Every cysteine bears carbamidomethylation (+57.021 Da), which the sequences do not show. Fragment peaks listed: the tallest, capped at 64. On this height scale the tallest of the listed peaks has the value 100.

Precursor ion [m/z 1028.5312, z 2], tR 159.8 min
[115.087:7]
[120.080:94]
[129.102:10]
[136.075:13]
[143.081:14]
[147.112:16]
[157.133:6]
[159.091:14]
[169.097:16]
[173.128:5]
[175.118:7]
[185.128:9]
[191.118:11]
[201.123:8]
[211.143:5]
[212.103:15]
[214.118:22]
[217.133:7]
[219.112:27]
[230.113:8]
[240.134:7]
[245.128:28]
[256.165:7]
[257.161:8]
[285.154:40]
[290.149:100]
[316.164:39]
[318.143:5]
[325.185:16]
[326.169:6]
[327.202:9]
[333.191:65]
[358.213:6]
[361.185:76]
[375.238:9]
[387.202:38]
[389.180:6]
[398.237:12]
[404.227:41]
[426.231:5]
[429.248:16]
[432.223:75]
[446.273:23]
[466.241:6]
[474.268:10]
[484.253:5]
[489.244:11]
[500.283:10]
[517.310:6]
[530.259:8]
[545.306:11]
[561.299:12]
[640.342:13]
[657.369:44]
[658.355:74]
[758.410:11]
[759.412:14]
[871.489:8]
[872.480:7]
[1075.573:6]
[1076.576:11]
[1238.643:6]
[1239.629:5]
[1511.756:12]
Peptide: AAFAAIGNTYGFLTPN(+0.98)LWK
How sure: 0.95
Next best: none
Elemental formula: C99H142N22O26
Calculated monoisotopic mass: 2055.0466 Da
Precursor error: +0.6 ppm
Explained intensity: 69%
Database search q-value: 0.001
Neutral mass: 2055.048 Da
Order taken from the database: G7-T9, G11-F12
Annotation:
[115.087:7] (a2)
[120.080:94] (imm F)
[129.102:10] (y1-H2O)
[136.075:13] (imm Y)
[143.081:14] (b2)
[147.112:16] (y1)
[157.133:6] (internal AI-CO)
[159.091:14] (imm W)
[169.097:16] (none)
[173.128:5] (none)
[175.118:7] (none)
[185.128:9] (internal AI)
[191.118:11] (internal AF-CO)
[201.123:8] (none)
[211.143:5] (none)
[212.103:15] (none)
[214.118:22] (none)
[217.133:7] (none)
[219.112:27] (internal AF)
[230.113:8] (none)
[240.134:7] (none)
[245.128:28] (none)
[256.165:7] (internal AAI)
[257.161:8] (none)
[285.154:40] (internal IGN)
[290.149:100] (b3)
[316.164:39] (y2-NH3)
[318.143:5] (none)
[325.185:16] (none)
[326.169:6] (internal PN(+0.98)L)
[327.202:9] (none)
[333.191:65] (y2)
[358.213:6] (none)
[361.185:76] (b4)
[375.238:9] (none)
[387.202:38] (none)
[389.180:6] (none)
[398.237:12] (none)
[404.227:41] (a5)
[426.231:5] (none)
[429.248:16] (y3-NH3)
[432.223:75] (b5)
[446.273:23] (y3)
[466.241:6] (none)
[474.268:10] (none)
[484.253:5] (none)
[489.244:11] (none)
[500.283:10] (none)
[517.310:6] (a6)
[530.259:8] (none)
[545.306:11] (b6)
[561.299:12] (y4)
[640.342:13] (none)
[657.369:44] (none)
[658.355:74] (y5)
[758.410:11] (none)
[759.412:14] (y6)
[871.489:8] (none)
[872.480:7] (y7)
[1075.573:6] (none)
[1076.576:11] (y9)
[1238.643:6] (none)
[1239.629:5] (y10)
[1511.756:12] (y13)

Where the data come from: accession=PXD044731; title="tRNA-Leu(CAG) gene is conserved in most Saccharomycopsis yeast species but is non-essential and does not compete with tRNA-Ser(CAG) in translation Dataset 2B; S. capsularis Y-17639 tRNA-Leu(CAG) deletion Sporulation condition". The sample is from Saccharomycopsis capsularis. Conditions of this sample: strain: NRRL Y-17639; genotype: tRNA-Leu(CAG) deletion; material: cells; treatment: sporulation condition; medium: YM agar; time: 24 days at 25 °C. Proteins were subjected to digestion with trypsin. Spectra were acquired by HCD fragmentation; the instrument was Q Exactive.